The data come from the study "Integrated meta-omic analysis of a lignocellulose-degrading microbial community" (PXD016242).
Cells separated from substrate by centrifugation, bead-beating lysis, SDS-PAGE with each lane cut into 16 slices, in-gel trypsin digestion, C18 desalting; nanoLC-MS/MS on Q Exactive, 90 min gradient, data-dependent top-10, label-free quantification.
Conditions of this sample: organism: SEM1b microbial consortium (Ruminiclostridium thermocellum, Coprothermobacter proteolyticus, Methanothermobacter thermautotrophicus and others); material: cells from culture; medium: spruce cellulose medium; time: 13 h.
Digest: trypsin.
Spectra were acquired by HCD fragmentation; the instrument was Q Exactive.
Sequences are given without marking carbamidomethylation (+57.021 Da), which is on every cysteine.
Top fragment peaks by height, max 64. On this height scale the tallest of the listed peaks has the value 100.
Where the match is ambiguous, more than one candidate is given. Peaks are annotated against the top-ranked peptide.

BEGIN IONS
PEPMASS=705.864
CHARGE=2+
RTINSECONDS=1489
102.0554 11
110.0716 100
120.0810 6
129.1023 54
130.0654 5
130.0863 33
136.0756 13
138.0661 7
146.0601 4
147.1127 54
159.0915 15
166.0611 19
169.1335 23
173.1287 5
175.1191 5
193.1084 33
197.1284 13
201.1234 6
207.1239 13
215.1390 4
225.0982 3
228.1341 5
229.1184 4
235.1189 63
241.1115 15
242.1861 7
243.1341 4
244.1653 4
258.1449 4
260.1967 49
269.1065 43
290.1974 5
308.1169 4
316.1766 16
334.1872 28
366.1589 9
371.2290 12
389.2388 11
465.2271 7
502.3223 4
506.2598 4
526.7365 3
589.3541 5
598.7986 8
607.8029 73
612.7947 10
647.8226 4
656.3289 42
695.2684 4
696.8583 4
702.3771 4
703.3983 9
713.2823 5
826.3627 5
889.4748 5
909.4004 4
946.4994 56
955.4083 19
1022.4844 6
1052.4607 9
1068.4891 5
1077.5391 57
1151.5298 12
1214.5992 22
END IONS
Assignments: 102.0554: Imm-E | 110.0716: Imm-H | 129.1023: y1-H2O | 130.0863: y1-NH3 | 147.1127: y1 | 159.0915: Imm-W | 169.1335: a2 | 173.1287: int(SL-CO) | 197.1284: b2 | 201.1234: int(SL) | 207.1239: int(PH-CO) | 215.1390: int(LE-CO) | 235.1189: int(PH) | 241.1115: int(HM-CO) | 242.1861: y2-H2O | 243.1341: int(LE) | 260.1967: y2 | 269.1065: int(HM) | 316.1766: b3-H2O | 334.1872: b3 | 366.1589: int(PHM) | 371.2290: y3-H2O | 389.2388: y3 | 465.2271: b4 | 502.3223: y4 | 589.3541: y5 | 598.7986: y10-H2O²⁺ | 607.8029: y10²⁺ | 656.3289: y11²⁺ | 696.8583: parent-H2O²⁺ | 703.3983: y6 | 889.4748: y7 | 909.4004: b8 | 946.4994: y8 | 1022.4844: b9 | 1077.5391: y9 | 1151.5298: b10 | 1214.5992: y10
Rank 1: VPHMGWNSLELK (99%)
Calculated monoisotopic mass: 1409.7126 Da
Explained intensity: 82%
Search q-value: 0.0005
Protein: Imidazole glycerol phosphate synthase subunit HisH (hisH, A3DJF5)
Observed mass: 1409.713 Da